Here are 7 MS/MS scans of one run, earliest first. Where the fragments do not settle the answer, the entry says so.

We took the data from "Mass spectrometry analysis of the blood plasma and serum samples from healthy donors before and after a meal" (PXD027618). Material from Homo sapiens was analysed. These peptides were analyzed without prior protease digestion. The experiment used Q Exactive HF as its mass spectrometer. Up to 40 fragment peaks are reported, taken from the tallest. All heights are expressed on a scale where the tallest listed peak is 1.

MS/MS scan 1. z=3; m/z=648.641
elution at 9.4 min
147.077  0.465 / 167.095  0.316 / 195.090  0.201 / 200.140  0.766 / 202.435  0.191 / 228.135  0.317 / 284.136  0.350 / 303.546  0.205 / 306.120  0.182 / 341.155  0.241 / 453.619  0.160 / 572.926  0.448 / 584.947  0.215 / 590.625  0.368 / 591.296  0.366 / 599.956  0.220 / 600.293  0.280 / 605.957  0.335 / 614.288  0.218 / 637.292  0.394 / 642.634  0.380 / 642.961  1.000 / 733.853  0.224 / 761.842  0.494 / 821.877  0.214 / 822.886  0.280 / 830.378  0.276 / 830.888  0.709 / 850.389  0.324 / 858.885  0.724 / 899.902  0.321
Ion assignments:
mz,ion
147.077,y1
167.095,internal GH-CO
195.090,internal GH
200.140,a2
228.135,b2
284.136,y2
341.155,y3
572.926,y15(3+)
642.634,p-H2O(3+)
642.961,p-NH3(3+)
733.853,b13(2+)
761.842,y13(2+)
821.877,b15-H2O(2+)
830.378,y14(2+)
830.888,b15(2+)
850.389,y15-NH3(2+)
858.885,y15(2+)
Sequence: NLGHGHKHERDQGHGHQ
Conf.: 0.90
From protein: Kininogen-1 (KNG1, P01042)
Order not fixed by the main ion series: N1-L2, G5-G13

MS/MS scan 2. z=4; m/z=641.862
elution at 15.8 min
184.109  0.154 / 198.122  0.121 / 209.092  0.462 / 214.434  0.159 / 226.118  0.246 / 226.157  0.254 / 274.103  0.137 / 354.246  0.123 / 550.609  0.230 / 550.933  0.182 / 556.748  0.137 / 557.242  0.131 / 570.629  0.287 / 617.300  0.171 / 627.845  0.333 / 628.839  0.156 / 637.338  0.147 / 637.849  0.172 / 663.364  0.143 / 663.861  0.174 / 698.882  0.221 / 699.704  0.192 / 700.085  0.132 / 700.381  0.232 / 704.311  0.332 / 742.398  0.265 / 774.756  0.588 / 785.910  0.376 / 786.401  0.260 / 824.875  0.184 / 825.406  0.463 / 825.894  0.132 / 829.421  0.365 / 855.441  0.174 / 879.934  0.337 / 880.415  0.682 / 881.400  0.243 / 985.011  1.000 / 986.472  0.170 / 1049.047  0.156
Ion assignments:
mz,ion
226.118,b2-NH3
354.246,internal KPK
627.845,y11(2+)
637.338,p-H2O(4+)
663.364,y12(2+)
663.861,y12(2+) isotope
698.882,y13(2+)
699.704,y20(3+)
742.398,y14(2+)
774.756,y22(3+)
785.910,y15(2+)
786.401,y15(2+) isotope
829.421,y16(2+)
855.441,y8-H2O
879.934,y17(2+)
985.011,y19(2+)
1049.047,y20(2+)
Sequence: NKPKKPLTSSSAAPQRPISTQRTA
Conf.: 0.90
From protein: Microtubule-associated protein RP/EB family member 1 (MAPRE1, Q15691)
Order not fixed by the main ion series: N1-K2, P3-K4, P6-L7, P14-A24

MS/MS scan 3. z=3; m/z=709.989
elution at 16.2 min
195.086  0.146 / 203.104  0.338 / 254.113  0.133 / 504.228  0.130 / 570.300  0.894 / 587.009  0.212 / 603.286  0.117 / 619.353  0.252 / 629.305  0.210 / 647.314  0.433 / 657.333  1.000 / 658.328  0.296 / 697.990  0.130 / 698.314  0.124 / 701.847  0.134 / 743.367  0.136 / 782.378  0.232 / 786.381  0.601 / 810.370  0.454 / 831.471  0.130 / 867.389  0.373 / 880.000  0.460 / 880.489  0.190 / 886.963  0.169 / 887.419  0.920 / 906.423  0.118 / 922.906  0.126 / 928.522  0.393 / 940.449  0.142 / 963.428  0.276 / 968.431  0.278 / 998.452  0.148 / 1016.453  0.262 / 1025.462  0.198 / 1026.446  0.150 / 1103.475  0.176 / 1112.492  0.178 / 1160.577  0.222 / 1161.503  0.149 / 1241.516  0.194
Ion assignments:
mz,ion
203.104,y2
504.228,b11-H2O(2+)
570.300,y5
629.305,b7-H2O
647.314,b7
657.333,y6
658.328,y6 isotope
782.378,a8
786.381,y7
810.370,b8
867.389,b9
887.419,y8
906.423,b18(2+)
940.449,a10
963.428,b19(2+)
968.431,b10
998.452,y9-H2O
1016.453,y9
1025.462,b11
1103.475,y10
1112.492,b12
1241.516,b13
Sequence: TRGGSTSYGTGSETESPRNPS
Conf.: 0.99
From protein: Fibrinogen alpha chain (FGA, P02671)
Order not fixed by the main ion series: T1-S7, P17-R18, P20-S21

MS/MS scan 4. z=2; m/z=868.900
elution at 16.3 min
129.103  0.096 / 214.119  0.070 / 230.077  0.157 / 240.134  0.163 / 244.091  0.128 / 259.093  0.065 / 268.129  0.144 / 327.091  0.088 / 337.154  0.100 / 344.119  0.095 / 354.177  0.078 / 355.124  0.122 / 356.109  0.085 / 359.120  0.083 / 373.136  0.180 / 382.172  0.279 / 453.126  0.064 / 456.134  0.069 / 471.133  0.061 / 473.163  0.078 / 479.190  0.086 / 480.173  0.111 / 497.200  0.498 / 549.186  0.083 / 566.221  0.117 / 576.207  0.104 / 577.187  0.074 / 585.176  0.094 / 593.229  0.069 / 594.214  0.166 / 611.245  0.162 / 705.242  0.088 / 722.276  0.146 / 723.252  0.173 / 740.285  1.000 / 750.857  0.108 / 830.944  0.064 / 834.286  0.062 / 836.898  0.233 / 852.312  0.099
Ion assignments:
mz,ion
750.857,b13(2+)
836.898,p-CH4SO(2+)
Sequence: NRGDSTFESKSYKM(ox)A
Conf.: 0.60

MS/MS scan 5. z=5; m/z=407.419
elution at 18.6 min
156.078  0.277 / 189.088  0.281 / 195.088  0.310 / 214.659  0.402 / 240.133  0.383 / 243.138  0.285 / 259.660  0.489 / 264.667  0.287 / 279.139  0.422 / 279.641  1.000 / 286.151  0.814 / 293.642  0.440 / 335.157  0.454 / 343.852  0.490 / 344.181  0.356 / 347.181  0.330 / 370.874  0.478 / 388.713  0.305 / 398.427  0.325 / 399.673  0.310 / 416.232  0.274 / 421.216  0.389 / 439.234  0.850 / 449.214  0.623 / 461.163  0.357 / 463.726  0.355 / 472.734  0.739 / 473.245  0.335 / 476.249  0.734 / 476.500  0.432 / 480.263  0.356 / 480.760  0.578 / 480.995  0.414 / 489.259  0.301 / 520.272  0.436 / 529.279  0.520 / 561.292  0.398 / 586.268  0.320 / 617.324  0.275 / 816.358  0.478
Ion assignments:
mz,ion
189.088,internal TS
243.138,y2-H2O
286.151,b2
293.642,b4(2+)
335.157,b5-H2O(2+)
388.713,y7(2+)
399.673,b6-H2O(2+)
421.216,a3
439.234,y8(2+)
449.214,b3
463.726,b7-H2O(2+)
472.734,b7(2+)
480.263,y9-NH3(2+)
520.272,b8-H2O(2+)
529.279,b8(2+)
561.292,y5
586.268,b4
816.358,b6
Sequence: REYHTEKLVTSKGDKEL
Conf.: 0.99
From protein: Fibrinogen alpha chain (FGA, P02671)
Order not fixed by the main ion series: R1-E2, T5-E6, S11-K12, G13-L17

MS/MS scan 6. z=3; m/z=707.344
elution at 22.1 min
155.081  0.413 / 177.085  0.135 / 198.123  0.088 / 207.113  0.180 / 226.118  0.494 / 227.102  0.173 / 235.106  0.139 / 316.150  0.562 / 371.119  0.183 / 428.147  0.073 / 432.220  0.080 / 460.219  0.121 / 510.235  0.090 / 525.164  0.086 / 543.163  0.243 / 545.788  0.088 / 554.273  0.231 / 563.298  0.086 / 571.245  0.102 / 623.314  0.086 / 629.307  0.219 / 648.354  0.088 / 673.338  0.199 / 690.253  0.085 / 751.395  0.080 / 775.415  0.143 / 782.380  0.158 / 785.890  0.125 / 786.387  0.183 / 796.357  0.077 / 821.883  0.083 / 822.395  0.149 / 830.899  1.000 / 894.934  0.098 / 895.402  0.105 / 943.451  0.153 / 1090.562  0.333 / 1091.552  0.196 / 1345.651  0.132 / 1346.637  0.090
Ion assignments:
mz,ion
155.081,internal PG
198.123,internal QP-CO
207.113,a2
226.118,internal QP
227.102,y4(2+)
235.106,b2
316.150,y3
432.220,a5
460.219,b5
510.235,y5
545.788,y10(2+)
623.314,y6
629.307,y20(3+)
673.338,y13-NH3(2+)
751.395,y7
782.380,y16(2+)
821.883,y17-H2O(2+)
822.395,y17-NH3(2+)
830.899,y17(2+)
894.934,y19(2+)
943.451,y20(2+)
1090.562,y10
1091.552,y10 isotope
1345.651,y13-NH3
1346.637,y13-NH3 isotope
Sequence: FSPGAPGGSGSQPNQKLGHPEA
Conf.: 0.90
From protein: Zyxin (ZYX, Q15942)
Order not fixed by the main ion series: F1-S2, G4-A5, G7-Q12, P13-Q15, P20-A22

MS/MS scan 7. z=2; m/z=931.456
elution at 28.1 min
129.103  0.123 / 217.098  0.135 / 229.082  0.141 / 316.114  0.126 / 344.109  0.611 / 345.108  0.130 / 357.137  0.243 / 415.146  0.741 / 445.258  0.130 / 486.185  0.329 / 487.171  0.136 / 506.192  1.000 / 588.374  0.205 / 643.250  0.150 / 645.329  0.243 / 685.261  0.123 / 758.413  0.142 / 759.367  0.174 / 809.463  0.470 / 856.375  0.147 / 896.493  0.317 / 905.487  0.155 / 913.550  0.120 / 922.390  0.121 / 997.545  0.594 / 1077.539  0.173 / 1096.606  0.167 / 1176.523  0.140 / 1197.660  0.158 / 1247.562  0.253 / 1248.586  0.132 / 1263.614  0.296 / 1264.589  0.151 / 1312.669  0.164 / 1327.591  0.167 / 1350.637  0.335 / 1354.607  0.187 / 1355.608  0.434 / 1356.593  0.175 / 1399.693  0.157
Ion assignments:
mz,ion
809.463,y8
896.493,y9
997.545,y10
1096.606,y11
1197.660,y12
1312.669,y13
1399.693,y14
Sequence: GGFNSSDTVTSPQRAGPLA
Conf.: 0.90
From protein: Proto-oncogene tyrosine-protein kinase Src (SRC, P12931)
Order not fixed by the main ion series: G1-S5, P12-A19